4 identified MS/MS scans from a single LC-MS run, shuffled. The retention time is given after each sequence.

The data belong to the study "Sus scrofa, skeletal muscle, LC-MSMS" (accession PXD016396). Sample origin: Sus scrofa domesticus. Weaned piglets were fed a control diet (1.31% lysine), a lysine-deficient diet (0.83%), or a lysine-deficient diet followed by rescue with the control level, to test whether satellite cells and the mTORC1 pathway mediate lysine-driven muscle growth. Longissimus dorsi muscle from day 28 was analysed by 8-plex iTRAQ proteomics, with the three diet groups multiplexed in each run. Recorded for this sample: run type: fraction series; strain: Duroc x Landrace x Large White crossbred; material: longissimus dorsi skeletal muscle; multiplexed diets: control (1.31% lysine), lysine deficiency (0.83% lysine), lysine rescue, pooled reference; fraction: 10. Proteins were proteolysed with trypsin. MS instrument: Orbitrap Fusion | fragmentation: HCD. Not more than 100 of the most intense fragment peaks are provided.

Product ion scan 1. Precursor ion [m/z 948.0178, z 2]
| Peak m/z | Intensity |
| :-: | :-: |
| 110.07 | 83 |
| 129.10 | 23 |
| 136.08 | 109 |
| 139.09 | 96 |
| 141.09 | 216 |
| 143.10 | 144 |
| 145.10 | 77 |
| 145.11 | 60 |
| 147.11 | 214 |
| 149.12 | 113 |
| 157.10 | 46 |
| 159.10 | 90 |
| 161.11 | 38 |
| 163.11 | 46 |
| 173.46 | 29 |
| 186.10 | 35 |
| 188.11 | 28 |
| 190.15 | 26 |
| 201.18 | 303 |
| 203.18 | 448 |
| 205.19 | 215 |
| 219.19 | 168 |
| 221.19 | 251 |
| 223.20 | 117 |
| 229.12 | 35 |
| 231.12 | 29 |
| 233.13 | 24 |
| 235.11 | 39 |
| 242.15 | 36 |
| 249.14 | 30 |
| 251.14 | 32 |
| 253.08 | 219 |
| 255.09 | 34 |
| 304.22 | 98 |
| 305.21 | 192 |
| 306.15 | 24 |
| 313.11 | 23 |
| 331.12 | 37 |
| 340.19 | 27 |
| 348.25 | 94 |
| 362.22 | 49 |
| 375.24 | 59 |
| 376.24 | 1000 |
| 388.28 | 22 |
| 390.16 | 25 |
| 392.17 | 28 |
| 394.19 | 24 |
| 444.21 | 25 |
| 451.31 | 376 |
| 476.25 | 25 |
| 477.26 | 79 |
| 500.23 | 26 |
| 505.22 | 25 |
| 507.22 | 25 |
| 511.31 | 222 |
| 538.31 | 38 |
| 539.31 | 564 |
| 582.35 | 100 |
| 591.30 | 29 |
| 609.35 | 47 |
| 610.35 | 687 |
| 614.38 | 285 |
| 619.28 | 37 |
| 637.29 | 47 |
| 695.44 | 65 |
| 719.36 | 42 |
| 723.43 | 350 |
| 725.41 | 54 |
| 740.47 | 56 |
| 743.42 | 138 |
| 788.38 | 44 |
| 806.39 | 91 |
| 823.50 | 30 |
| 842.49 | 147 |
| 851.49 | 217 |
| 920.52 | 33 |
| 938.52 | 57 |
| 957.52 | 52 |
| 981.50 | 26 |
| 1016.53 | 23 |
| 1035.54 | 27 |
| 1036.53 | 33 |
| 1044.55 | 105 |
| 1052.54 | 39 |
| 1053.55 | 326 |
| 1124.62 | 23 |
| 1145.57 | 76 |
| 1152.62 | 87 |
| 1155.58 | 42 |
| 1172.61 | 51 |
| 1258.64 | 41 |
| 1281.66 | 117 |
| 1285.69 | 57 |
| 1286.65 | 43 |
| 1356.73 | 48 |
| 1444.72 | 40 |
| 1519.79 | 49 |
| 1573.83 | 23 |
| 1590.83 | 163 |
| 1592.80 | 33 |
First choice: (+304.21)-AYALQSDVEYK(+304.21)
ID confidence: secure
Ions assigned: y1 = 451.31; y2 = 614.38; y3 = 743.42; y4 = 842.49; y5 = 957.52; y6 = 1044.55; y7 = 1172.61; y8 = 1285.69; y9 = 1356.73; y10 = 1519.79; b1 = 376.24; b2 = 539.31; b3 = 610.35; b4 = 723.43; b5 = 851.49; b6 = 938.52; b7 = 1053.55; b8 = 1152.62; b9 = 1281.66; b10 = 1444.72; y3-H2O = 725.41; y7-NH3 = 1155.58; b6-H2O = 920.52; b7-H2O = 1035.54; b7-NH3 = 1036.53; a1 = 348.25; a2 = 511.31; a3 = 582.35; a4 = 695.44; a5 = 823.50; a8 = 1124.62; int VE = 229.12; int YA = 235.11; int LQ = 242.15; int QSD-H2O = 313.11; int QSD = 331.12; int YALQ = 476.25; imm Y = 136.08
Recorded at 48.8 min

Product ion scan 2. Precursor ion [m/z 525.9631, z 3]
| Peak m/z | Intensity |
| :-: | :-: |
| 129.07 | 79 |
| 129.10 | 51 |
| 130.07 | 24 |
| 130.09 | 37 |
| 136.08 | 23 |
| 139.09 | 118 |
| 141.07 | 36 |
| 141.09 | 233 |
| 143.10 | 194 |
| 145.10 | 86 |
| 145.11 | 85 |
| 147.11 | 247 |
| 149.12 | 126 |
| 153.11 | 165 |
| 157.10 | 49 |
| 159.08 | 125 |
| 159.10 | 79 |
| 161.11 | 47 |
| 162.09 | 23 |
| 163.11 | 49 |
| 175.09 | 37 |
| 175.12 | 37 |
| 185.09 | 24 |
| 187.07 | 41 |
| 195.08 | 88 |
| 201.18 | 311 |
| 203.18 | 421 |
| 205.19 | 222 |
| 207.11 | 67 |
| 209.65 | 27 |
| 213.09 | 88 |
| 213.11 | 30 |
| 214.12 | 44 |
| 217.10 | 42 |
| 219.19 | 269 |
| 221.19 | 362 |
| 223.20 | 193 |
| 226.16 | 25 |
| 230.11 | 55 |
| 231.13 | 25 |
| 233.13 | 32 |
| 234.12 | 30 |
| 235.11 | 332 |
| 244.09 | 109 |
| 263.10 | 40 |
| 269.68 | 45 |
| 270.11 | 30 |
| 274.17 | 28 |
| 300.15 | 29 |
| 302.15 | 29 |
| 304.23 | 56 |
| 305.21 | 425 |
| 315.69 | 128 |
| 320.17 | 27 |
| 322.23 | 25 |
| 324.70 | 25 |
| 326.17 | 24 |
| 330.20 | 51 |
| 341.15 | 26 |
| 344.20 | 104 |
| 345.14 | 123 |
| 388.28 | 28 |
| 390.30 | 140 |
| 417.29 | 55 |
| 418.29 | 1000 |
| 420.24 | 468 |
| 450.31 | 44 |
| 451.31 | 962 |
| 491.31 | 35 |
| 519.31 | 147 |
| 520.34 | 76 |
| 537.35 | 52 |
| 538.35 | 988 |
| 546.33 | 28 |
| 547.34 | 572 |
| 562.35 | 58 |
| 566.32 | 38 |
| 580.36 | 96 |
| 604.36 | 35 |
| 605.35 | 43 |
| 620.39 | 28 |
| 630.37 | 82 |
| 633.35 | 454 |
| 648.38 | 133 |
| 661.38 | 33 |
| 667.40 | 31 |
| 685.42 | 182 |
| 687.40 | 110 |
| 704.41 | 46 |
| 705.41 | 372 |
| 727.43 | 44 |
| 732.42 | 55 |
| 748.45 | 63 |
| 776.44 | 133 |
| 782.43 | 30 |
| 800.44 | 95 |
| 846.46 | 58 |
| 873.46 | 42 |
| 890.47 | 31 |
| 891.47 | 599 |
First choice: (+304.21)-IETGADFSK(+304.21)
ID confidence: secure
Ions assigned: y1 = 451.31; y1^2 = 226.16; y2 = 538.35; y2^2 = 269.68; y3 = 685.42; y4 = 800.44; b1 = 418.29; b2 = 547.34; b3 = 648.38; b4 = 705.41; b5 = 776.44; b6 = 891.47; y2-H2O = 520.34; y3-H2O = 667.40; y4-H2O = 782.43; b3-H2O = 630.37; b4-H2O = 687.40; b6-H2O = 873.46; a1 = 390.30; a3 = 620.39; a5 = 748.45; int GA = 129.07; int TG = 159.08; int AD = 187.07; int FS-CO = 207.11; int TGA = 230.11; int FS = 235.11; int GAD = 244.09; int DF = 263.10; int TGAD = 345.14
Recorded at 40.9 min

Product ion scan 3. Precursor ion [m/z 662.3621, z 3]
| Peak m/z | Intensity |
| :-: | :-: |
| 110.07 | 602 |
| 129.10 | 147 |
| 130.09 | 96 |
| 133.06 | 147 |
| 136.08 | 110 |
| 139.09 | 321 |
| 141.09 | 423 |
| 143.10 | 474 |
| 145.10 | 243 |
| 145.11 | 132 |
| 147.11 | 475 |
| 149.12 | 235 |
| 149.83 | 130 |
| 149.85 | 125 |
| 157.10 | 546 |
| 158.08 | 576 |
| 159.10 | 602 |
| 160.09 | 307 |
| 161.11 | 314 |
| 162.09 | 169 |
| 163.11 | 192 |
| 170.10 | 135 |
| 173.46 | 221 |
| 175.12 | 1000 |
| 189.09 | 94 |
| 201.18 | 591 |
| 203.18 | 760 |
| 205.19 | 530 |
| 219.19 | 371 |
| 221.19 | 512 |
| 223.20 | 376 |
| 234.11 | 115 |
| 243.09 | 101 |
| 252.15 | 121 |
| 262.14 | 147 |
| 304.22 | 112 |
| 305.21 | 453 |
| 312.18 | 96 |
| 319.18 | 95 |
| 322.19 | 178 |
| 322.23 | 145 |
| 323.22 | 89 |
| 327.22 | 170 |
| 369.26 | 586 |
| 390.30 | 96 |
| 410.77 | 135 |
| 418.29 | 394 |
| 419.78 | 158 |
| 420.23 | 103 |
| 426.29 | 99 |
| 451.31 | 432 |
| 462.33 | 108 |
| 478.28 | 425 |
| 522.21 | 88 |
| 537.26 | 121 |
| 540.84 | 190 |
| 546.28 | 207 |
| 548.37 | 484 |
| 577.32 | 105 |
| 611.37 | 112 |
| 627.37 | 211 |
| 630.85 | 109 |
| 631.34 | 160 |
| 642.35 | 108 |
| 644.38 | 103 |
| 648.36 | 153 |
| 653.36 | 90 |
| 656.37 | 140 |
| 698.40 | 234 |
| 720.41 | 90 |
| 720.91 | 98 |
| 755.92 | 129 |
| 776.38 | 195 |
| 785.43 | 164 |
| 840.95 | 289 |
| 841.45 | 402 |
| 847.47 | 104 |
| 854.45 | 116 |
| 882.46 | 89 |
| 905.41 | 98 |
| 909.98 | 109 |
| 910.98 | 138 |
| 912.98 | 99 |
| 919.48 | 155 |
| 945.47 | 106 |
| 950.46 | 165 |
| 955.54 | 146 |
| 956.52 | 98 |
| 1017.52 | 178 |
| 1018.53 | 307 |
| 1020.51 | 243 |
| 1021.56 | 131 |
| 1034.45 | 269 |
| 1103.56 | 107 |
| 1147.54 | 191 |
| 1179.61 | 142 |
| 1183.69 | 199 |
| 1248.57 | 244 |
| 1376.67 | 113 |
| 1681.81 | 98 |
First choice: (+304.21)-K(+304.21)TLEETEAYHR
ID confidence: secure
Ions assigned: y1 = 175.12; y2 = 312.18; y4 = 546.28; y6 = 776.38; y7 = 905.41; y8 = 1034.45; y9 = 1147.54; y10 = 1248.57; b1^2 = 369.26; b2^2 = 419.78; b4^2 = 540.84; b7^2 = 720.41; b8^2 = 755.92; b2-H2O^2 = 410.77; precursor-H2O^3 = 656.37; imm H = 110.07; imm Y = 136.08; intact tag = 305.21
Recorded at 25.8 min

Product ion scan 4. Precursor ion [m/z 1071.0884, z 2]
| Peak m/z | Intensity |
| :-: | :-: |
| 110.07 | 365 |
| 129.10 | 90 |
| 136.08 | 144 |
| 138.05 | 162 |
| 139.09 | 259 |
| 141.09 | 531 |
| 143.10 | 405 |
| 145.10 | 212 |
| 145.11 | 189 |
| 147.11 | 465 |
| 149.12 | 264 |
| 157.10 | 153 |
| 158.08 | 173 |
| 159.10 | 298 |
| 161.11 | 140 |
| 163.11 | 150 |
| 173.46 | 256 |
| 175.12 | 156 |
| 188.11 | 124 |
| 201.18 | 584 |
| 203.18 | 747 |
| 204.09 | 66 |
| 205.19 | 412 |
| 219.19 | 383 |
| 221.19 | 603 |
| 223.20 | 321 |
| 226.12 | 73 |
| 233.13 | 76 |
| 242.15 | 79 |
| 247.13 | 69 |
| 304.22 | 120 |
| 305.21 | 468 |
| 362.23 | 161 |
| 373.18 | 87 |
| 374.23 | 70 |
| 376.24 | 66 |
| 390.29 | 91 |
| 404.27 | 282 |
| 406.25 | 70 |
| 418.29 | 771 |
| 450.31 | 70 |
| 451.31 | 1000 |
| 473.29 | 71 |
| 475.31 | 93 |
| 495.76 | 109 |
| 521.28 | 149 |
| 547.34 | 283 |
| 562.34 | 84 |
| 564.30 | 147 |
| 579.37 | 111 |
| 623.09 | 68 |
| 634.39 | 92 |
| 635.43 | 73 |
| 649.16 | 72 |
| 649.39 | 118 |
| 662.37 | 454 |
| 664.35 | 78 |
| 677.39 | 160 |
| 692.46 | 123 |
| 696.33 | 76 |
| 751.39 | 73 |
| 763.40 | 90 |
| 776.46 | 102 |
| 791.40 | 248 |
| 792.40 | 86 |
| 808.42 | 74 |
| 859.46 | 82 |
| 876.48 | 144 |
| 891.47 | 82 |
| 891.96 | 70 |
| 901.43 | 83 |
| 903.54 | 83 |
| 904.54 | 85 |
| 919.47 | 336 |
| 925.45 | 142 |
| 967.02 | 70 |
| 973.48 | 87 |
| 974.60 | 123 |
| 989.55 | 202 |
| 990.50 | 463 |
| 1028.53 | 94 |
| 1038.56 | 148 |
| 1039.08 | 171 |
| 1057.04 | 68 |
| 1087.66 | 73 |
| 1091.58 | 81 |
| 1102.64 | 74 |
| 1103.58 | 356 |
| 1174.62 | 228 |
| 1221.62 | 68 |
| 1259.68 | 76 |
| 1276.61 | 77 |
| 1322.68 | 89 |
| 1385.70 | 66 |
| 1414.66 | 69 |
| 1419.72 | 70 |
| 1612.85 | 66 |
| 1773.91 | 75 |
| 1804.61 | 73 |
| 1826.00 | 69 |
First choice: (+304.21)-IEDEQALAM(+15.99)QLQK(+304.21)
ID confidence: secure
Ions assigned: y1 = 451.31; y2 = 579.37; y3 = 692.46; b1 = 418.29; b2 = 547.34; b3 = 662.37; b4 = 791.40; b5 = 919.47; b6 = 990.50; b7 = 1103.58; b8 = 1174.62; y2-NH3 = 562.34; b6-NH3 = 973.48; a1 = 390.29; a5 = 891.47; precursor-CH4SO^2 = 1039.08
Recorded at 56.9 min